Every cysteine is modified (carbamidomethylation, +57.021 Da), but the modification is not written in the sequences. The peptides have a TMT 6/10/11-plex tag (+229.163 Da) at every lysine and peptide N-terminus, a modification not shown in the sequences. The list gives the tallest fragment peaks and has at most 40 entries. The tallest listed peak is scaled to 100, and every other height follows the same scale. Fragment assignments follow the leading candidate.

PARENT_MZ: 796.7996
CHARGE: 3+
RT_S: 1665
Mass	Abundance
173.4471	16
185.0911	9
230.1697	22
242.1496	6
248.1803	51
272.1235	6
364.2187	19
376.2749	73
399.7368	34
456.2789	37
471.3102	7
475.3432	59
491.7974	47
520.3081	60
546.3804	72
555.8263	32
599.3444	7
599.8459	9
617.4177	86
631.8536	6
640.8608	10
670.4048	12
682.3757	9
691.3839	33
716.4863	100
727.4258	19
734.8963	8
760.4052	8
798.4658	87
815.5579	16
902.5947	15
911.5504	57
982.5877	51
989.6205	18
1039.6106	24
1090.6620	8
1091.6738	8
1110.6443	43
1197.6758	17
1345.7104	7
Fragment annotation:
- 376.2749: y1
- 475.3432: y2
- 546.3804: y3
- 617.4177: y4
- 716.4863: y5
- 815.5579: y6
- 989.6205: y8
- 1090.6620: y9
- 471.3102: b2
- 670.4048: b4
- 727.4258: b5
- 798.4658: b6
- 911.5504: b7
- 982.5877: b8
- 1039.6106: b9
- 1110.6443: b10
- 1197.6758: b11
- 242.1496: internal GAL
- 230.1697: whole tag
- 1091.6738: y9 isotope
Peptide: LQAQGALAGASTTSSVVAAVK (0.99)
PTMs: only the fixed ones
Molecular formula: C98[13C]8H184N26[15N]2O33
Calculated monoisotopic mass: 2387.3790 Da
Precursor mass error: -0.8 ppm
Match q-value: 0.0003

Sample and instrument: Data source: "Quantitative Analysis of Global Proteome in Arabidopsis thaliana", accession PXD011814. Derived from Arabidopsis thaliana. Protease used: trypsin. Spectra were recorded on Q Exactive using HCD fragmentation.